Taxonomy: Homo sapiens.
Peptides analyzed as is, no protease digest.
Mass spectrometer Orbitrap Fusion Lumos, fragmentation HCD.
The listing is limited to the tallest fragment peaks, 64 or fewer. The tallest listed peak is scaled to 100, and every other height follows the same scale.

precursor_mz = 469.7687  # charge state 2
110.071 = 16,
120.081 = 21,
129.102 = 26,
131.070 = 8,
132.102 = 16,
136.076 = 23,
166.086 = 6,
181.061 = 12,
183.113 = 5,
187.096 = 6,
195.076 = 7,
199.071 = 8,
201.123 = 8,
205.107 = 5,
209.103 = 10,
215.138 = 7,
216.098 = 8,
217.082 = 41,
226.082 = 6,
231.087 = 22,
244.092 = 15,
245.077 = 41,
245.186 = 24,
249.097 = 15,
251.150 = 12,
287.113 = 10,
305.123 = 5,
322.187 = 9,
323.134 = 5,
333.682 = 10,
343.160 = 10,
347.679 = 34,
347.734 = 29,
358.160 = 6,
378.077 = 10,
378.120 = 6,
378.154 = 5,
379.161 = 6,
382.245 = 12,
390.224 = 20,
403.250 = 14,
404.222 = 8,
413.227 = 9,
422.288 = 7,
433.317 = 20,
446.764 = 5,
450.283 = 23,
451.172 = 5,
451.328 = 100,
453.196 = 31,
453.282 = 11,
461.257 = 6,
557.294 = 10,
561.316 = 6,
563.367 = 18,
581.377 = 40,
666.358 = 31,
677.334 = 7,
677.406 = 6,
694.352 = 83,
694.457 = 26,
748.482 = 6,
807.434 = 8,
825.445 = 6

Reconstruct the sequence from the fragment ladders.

The uncharged mass of the precursor at m/z 469.7687 (2+) is 937.523 Da.

y series, read from the C-terminus, beginning at water plus a proton (19.018):
y1 132.102: +113.084 = L/I
y2 245.186: +113.084 = L/I
y3 382.245: +137.059 = H
y4 453.282: +71.037 = A
y5 581.377: +128.095 = K
y6 694.457: +113.080 = L/I
Gap between the last y ion and the whole peptide (MH+): 244.07 = a gap consistent with D + E, or M(+15.99) + P

Here is the b series, read from the N-terminus and starting from a proton (1.007):
b2 245.077: +244.070 = a gap consistent with D + E, or M(+15.99) + P
b3 358.160: +113.083 = L/I
b5 557.294: +199.134 = a gap consistent with A + K
b6 694.352: +137.058 = H
b7 807.434: +113.082 = L/I
Between the last b ion and the whole peptide (MH+ - H2O): 113.09 = L/I

Reading, N- to C-terminus: [244.070]LKAHLL (unresolved stretches are given as masses). L = Leu or Ile.

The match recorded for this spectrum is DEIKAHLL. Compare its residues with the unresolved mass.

Gap 244.070 -> DE (244.070)
Calculated mass 937.523 Da; observed 937.523 Da.

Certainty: near certain
What each peak is: 110.071 -> imm H, 132.102 -> y1, 209.103 -> int AH, 217.082 -> a2, 245.077 -> b2, 245.186 -> y2, 251.150 -> int HL, 322.187 -> int AHL, 347.679 -> b6++, 347.734 -> y6++, 358.160 -> b3, 382.245 -> y3, 403.250 -> y7-H2O++, 404.222 -> b7++, 450.283 -> int IKAH, 453.282 -> y4, 461.257 -> precursor-NH3++, 557.294 -> b5, 581.377 -> y5, 666.358 -> a6, 694.352 -> b6, 694.457 -> y6, 807.434 -> b7